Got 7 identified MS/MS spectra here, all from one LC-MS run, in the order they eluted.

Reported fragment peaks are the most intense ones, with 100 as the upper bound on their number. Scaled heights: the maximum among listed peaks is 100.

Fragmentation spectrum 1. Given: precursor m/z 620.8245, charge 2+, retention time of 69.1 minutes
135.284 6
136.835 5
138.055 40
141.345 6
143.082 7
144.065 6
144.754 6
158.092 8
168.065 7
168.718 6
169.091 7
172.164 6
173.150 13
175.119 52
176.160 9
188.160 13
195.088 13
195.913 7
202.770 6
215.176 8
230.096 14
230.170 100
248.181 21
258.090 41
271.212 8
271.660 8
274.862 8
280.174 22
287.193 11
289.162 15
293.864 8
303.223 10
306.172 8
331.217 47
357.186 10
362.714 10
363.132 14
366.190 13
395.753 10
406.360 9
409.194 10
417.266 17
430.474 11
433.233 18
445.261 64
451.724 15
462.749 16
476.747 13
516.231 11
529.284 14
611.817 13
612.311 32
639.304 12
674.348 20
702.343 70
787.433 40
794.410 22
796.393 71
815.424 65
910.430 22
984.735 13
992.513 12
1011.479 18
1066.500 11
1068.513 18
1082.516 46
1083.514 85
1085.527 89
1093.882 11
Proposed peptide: (+229.16)-TNPC(+57.02)LHGGR 95%
Explained intensity: 45%
Protein match: Coagulation factor XII (F12, P00748)
Organism: Homo sapiens
What each peak is:
  230.17 tag ion
  796.39 y7
  702.34 b4
  815.42 b5
  445.26 b2
  175.12 y1
  331.22 b1
  787.43 a5
  612.31 parent-17^2+
  910.43 y8
  674.35 a4
  417.27 a2
  289.16 y3
  611.82 parent-18^2+
  476.75 b6^2+
  303.22 a1
  409.19 y4-17
  158.09 y1-17

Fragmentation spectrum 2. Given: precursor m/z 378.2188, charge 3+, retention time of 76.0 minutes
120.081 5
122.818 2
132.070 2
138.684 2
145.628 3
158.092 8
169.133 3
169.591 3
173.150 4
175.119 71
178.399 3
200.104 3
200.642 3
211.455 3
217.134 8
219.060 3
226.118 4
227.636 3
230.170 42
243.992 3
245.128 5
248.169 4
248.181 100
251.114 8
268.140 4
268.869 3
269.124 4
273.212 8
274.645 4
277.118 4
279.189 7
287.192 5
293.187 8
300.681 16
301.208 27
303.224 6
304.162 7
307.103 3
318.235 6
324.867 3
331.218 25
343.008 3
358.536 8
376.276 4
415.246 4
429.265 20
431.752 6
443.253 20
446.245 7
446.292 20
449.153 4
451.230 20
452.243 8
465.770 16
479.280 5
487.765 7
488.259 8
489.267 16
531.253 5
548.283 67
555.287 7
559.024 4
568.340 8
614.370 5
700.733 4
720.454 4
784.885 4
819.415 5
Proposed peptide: (+229.16)-AQRPFER 99%
Explained intensity: 43%
Protein match: Transport and Golgi organization protein 1 homolog (MIA3, Q5JRA6)
Organism: Homo sapiens
What each peak is:
  175.12 y1
  548.28 y4
  230.17 tag ion
  301.21 b1
  429.27 b2
  451.23 y3
  273.21 a1
  568.34 b3-17
  158.09 y1-17
  293.19 b3^2+
  304.16 y2
  120.08 immonium F
  531.25 y4-17
  415.25 b5^2+
  274.65 y4^2+
  226.12 y3^2+

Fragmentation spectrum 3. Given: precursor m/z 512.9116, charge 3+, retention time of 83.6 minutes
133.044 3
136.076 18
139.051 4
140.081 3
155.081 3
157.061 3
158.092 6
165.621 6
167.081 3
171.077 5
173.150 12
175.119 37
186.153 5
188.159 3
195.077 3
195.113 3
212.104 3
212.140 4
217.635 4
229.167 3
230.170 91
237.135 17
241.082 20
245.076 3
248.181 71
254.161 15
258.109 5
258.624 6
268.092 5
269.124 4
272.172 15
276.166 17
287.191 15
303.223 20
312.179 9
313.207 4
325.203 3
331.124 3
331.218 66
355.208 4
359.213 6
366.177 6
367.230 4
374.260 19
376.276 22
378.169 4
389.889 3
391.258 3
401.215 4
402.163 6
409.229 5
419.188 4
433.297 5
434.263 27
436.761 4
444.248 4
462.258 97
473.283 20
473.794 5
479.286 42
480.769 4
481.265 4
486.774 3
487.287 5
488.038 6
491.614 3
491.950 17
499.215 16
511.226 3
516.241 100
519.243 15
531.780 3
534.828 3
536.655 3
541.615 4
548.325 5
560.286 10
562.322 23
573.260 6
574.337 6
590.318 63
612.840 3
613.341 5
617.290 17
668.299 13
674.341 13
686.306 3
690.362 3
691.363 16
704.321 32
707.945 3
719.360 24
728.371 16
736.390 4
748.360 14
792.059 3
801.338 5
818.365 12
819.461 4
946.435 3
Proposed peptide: (+229.16)-TMQENSTPRED 99%
Explained intensity: 51%
Protein match: Complement C1s subcomponent (C1S, P09871)
Organism: Homo sapiens
What each peak is:
  516.24 y4
  462.26 b2
  230.17 tag ion
  331.22 b1
  590.32 b3
  704.32 y6
  434.26 a2
  719.36 b4
  562.32 a3
  303.22 a1
  617.29 y5
  691.36 a4
  499.22 y4-17
  254.16 internal PR
  818.37 y7
  258.62 y4^2+
  402.16 y3-17
  801.34 y7-17
  258.11 internal QE
  419.19 y3
  444.25 b2-18
  355.21 internal TPR
  686.31 y6-18
  331.12 internal ENS
  245.08 y2-18

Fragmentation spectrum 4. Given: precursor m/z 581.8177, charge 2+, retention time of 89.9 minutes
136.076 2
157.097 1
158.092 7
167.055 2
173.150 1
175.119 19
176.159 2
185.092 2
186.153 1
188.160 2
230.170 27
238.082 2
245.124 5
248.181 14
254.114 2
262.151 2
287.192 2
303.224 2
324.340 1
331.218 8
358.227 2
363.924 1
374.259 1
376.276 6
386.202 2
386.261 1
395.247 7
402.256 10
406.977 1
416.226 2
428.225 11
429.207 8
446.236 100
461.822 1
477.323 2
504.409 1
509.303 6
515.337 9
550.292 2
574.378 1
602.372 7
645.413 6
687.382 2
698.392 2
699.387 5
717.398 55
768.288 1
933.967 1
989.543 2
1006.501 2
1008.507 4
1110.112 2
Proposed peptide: (+229.16)-TALSDPSSR 99%
Explained intensity: 77%
Protein match: Probable E3 ubiquitin-protein ligase HERC1 (HERC1, Q15751)
Organism: Homo sapiens
What each peak is:
  446.24 y4
  717.40 b5
  230.17 tag ion
  175.12 y1
  428.23 y4-18
  402.26 b2
  515.34 b3
  331.22 b1
  429.21 y4-17
  602.37 b4
  158.09 y1-17
  699.39 b5-18
  245.12 y2-17
  303.22 a1
  185.09 internal PS
  262.15 y2
  374.26 a2
  574.38 a4
  157.10 internal PS-28

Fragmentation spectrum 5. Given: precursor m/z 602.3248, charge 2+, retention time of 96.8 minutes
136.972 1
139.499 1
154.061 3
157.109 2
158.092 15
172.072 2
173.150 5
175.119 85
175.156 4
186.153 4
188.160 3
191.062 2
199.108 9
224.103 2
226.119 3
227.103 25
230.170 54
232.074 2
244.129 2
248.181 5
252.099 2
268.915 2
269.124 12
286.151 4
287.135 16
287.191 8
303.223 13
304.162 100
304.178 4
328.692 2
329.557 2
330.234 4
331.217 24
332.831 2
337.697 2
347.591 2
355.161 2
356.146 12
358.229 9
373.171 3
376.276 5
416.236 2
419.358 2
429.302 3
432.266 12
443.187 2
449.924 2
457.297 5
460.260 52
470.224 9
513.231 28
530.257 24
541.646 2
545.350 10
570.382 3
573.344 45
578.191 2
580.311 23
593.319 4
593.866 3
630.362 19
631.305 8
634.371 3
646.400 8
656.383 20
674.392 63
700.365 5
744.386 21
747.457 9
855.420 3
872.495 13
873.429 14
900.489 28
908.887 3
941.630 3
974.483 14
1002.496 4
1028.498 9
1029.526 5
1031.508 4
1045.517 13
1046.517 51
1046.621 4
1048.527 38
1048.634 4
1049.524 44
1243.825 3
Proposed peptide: (+229.16)-TELTPEER 99%
Explained intensity: 65%
Protein match: Utrophin (UTRN, P46939)
Organism: Homo sapiens
What each peak is:
  304.16 y2
  175.12 y1
  674.39 b4
  230.17 tag ion
  460.26 b2
  573.34 b3
  900.49 b6
  513.23 y4-17
  227.10 internal PE
  331.22 b1
  530.26 y4
  744.39 y6
  656.38 b4-18
  287.14 y2-17
  158.09 y1-17
  873.43 y7
  303.22 a1
  872.50 a6
  432.27 a2
  356.15 internal PEE
  545.35 a3
  199.11 internal TP
  646.40 a4
  631.31 y5
  1029.53 b7
  286.15 y2-18
  593.32 parent-18^2+
  855.42 y7-18
  157.11 y1-18

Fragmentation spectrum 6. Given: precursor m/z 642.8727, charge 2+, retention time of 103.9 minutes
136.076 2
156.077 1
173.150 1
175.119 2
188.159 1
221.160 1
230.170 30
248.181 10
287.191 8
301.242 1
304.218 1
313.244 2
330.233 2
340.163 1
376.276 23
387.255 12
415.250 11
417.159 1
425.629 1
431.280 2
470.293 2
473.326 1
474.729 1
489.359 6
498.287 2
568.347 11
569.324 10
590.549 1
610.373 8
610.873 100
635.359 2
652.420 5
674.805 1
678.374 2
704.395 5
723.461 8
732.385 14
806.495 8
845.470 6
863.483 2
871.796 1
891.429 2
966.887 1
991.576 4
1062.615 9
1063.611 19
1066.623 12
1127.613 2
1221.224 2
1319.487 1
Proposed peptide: (+229.16)-GQM(+15.99)AYIK(+229.16) 99%
Explained intensity: 68%
Protein match: Adaptin ear-binding coat-associated protein 2 (NECAP2, Q9NVZ3)
Organism: Homo sapiens
What each peak is:
  610.87 parent-64^2+
  230.17 tag ion
  376.28 y1
  732.39 b5-64
  387.26 a2
  415.25 b2
  569.32 b4-64
  806.50 y5-64
  723.46 y4
  287.19 b1
  489.36 y2
  845.47 b6-64
  652.42 y3
  498.29 b3-64
  136.08 immonium Y

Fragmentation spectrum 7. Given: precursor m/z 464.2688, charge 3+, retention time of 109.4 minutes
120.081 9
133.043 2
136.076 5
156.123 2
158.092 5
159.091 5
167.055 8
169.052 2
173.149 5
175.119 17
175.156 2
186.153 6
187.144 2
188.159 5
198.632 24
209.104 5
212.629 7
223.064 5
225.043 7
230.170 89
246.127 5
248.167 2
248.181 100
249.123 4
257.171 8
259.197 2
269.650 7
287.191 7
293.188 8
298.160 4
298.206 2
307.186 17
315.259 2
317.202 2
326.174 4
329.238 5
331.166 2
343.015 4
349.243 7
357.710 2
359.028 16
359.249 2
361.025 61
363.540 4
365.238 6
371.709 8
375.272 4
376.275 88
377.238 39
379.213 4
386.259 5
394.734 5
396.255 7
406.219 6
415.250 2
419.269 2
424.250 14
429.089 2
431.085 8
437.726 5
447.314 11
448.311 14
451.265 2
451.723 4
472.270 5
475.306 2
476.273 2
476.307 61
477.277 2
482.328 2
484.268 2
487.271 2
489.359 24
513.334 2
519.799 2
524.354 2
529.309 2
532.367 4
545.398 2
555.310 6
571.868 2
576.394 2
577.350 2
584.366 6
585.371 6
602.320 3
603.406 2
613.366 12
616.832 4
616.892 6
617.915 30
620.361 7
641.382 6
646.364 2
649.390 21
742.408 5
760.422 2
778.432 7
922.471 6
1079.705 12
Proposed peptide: (+229.16)-FVHEC(+57.02)IK(+229.16) 99%
Explained intensity: 42%
Protein match: GPI inositol-deacylase (PGAP1, Q75T13)
Organism: Homo sapiens
What each peak is:
  230.17 tag ion
  376.28 y1
  476.31 b2
  377.24 b1
  489.36 y2
  649.39 y3
  307.19 b3^2+
  448.31 a2
  613.37 b3
  120.08 immonium F
  371.71 b4^2+
  778.43 y4
  349.24 a1
  585.37 a3
  742.41 b4
  451.72 b5^2+
  359.25 y1-17
  133.04 immonium C(cam)
  760.42 y4-18

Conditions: The sample comes from Homo sapiens. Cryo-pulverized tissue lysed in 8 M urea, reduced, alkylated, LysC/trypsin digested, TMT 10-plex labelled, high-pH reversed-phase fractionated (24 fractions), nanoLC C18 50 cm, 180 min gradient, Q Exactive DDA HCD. Recorded for this sample: material: lung tissue; clinical group: never-smoker lung adenocarcinoma without EGFR or ALK alteration; extract: tryptic peptides, high-pH reversed-phase fraction, global proteome; fraction: 9. The digestion used trypsin. Peptides were fragmented with HCD and the spectra were recorded on Q Exactive.